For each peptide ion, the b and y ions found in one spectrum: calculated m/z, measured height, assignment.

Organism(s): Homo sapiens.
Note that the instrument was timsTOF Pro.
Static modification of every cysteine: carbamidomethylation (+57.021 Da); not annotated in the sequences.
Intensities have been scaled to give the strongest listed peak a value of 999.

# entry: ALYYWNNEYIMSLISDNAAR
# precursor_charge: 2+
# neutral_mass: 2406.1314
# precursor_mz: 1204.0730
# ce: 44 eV
317.19 <639> <y_3>
431.24 <946> <y_4>
511.26 <679> <b_4>
633.30 <333> <y_6>
746.38 <280> <y_7>
811.38 <146> <b_6>
859.46 <666> <y_8>
946.50 <519> <y_9>
1190.62 <466> <y_11>
1217.53 <133> <b_9>
1330.61 <999> <b_10>
1461.65 <120> <b_11>
$$$$

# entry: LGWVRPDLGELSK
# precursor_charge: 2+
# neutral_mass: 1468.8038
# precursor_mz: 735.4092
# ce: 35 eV
234.14 <168> <y_2>
347.23 <384> <y_3>
357.19 <559> <b_3>
476.27 <192> <y_4>
533.29 <216> <y_5>
612.36 <512> <b_5>
646.38 <999> <y_6>
824.44 <400> <b_7>
858.46 <296> <y_8>
994.55 <424> <b_9>
1014.56 <184> <y_9>
1123.59 <288> <b_10>
1236.67 <408> <b_11>
1323.71 <168> <b_12>
$$$$

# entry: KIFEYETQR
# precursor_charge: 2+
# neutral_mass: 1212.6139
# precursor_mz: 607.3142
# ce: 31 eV
242.19 <888> <b_2>
404.23 <271> <y_3>
518.30 <555> <b_4>
533.27 <506> <y_4>
681.36 <296> <b_5>
696.33 <370> <y_5>
825.37 <284> <y_6>
911.45 <814> <b_7>
972.44 <999> <y_7>
1085.53 <777> <y_8>
$$$$

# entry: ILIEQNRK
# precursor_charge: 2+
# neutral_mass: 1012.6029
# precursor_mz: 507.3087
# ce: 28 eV
227.18 <107> <b_2>
340.26 <98> <b_3>
417.26 <228> <y_3>
469.30 <110> <b_4>
545.32 <231> <y_4>
674.36 <346> <y_5>
787.44 <999> <y_6>
867.50 <121> <b_7>
900.53 <158> <y_7>
$$$$

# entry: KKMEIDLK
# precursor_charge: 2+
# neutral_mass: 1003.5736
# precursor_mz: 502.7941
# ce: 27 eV
260.20 <409> <y_2>
375.22 <545> <y_3>
488.31 <999> <y_4>
617.35 <738> <y_5>
630.36 <783> <b_5>
745.39 <863> <b_6>
748.39 <238> <y_6>
858.48 <522> <b_7>
876.49 <534> <y_7>
$$$$

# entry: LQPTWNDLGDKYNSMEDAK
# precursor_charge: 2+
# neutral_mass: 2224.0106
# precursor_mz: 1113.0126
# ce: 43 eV
333.18 <786> <y_3>
794.33 <489> <y_7>
1085.49 <383> <y_9>
1370.63 <999> <y_12>
1599.70 <213> <y_14>
$$$$

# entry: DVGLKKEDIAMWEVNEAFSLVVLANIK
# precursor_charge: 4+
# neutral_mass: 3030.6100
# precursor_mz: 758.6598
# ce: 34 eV
374.24 <701> <y_3>
445.28 <786> <y_4>
535.30 <786> <b_10 2+>
558.36 <96> <y_5>
600.82 <425> <b_11 2+>
657.43 <999> <y_6>
693.86 <691> <b_12 2+>
756.50 <797> <y_7>
758.38 <563> <b_13 2+>
807.91 <893> <b_14 2+>
864.93 <627> <b_15 2+>
869.58 <191> <y_8>
885.47 <117> <b_8>
929.46 <839> <b_16 2+>
956.61 <542> <y_9>
964.97 <287> <b_17 2+>
998.55 <372> <b_9>
1038.51 <531> <b_18 2+>
1069.59 <96> <b_10>
1103.68 <96> <y_10>
1138.57 <117> <b_20 2+>
$$$$

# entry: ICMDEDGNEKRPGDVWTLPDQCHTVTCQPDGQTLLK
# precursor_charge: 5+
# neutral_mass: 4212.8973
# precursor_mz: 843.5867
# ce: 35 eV
274.12 <166> <b_2>
373.28 <281> <y_3>
436.25 <545> <y_8 2+>
602.39 <109> <y_5>
649.23 <299> <b_5>
659.41 <448> <y_6>
764.26 <109> <b_6>
774.44 <121> <y_7>
809.34 <132> <b_14 2+>
858.87 <368> <b_15 2+>
871.49 <999> <y_8>
935.32 <52> <b_8>
943.45 <356> <y_16 2+>
999.55 <57> <y_9>
1000.96 <224> <y_17 2+>
1002.43 <304> <b_17 2+>
1049.49 <368> <y_18 2+>
1058.97 <333> <b_18 2+>
1106.03 <373> <y_19 2+>
1159.58 <276> <y_10>
1165.01 <293> <b_20 2+>
1260.63 <264> <y_11>
1477.65 <195> <b_25 2+>
1617.66 <379> <b_14>
$$$$

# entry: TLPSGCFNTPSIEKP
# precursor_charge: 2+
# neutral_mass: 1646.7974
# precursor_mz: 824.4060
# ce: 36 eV
373.21 <999> <y_3>
616.28 <695> <b_6>
670.38 <348> <y_6>
771.42 <767> <y_7>
1032.54 <159> <y_9>
1192.57 <261> <y_10>
1249.59 <521> <y_11>
1336.62 <579> <y_12>
1433.67 <753> <y_13>
$$$$

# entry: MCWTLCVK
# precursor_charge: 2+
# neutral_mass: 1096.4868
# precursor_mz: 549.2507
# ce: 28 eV
292.08 <366> <b_2>
406.21 <275> <y_3>
519.30 <175> <y_4>
620.34 <839> <y_5>
806.42 <999> <y_6>
966.45 <412> <y_7>
$$$$

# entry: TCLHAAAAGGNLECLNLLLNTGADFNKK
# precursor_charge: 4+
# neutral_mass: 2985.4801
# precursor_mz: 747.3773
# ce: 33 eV
262.09 <469> <b_2>
497.75 <984> <y_9 2+>
512.74 <833> <b_11 2+>
536.32 <620> <y_4>
651.35 <999> <y_5>
654.30 <424> <b_6>
725.34 <696> <b_7>
779.40 <136> <y_7>
796.38 <741> <b_8>
853.40 <984> <b_9>
860.96 <833> <y_15 2+>
880.45 <651> <y_8>
925.48 <136> <y_16 2+>
982.02 <590> <y_17 2+>
994.50 <802> <y_9>
1024.46 <908> <b_11>
1107.58 <666> <y_10>
1131.58 <166> <y_21 2+>
1220.66 <288> <y_11>
$$$$

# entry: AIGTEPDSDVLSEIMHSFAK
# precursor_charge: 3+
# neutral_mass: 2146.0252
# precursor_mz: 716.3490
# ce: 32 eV
525.26 <395> <y_9 2+>
838.40 <999> <y_15 2+>
902.92 <259> <y_16 2+>
1049.51 <111> <y_9>
1162.59 <506> <y_10>
$$$$

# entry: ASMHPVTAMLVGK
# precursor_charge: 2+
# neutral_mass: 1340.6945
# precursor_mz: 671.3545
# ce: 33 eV
303.20 <345> <y_3>
416.29 <236> <y_4>
427.18 <563> <b_4>
524.23 <699> <b_5>
547.33 <409> <y_5>
618.36 <999> <y_6>
623.30 <300> <b_6>
795.38 <254> <b_8>
818.48 <82> <y_8>
915.53 <390> <y_9>
926.42 <200> <b_9>
1039.51 <218> <b_10>
1052.59 <236> <y_10>
1138.57 <191> <b_11>
1195.60 <182> <b_12>
1270.66 <82> <y_12>
$$$$

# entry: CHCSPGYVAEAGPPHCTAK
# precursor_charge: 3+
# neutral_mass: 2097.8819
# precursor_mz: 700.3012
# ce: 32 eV
357.17 <637> <y_6 2+>
405.70 <927> <y_7 2+>
469.73 <782> <y_9 2+>
481.19 <594> <b_8 2+>
569.77 <883> <y_11 2+>
616.29 <999> <y_5>
693.78 <695> <b_13 2+>
699.23 <159> <b_6>
700.84 <956> <y_13 2+>
713.34 <550> <y_6>
810.39 <376> <y_7>
862.30 <130> <b_7>
1138.53 <275> <y_11>
$$$$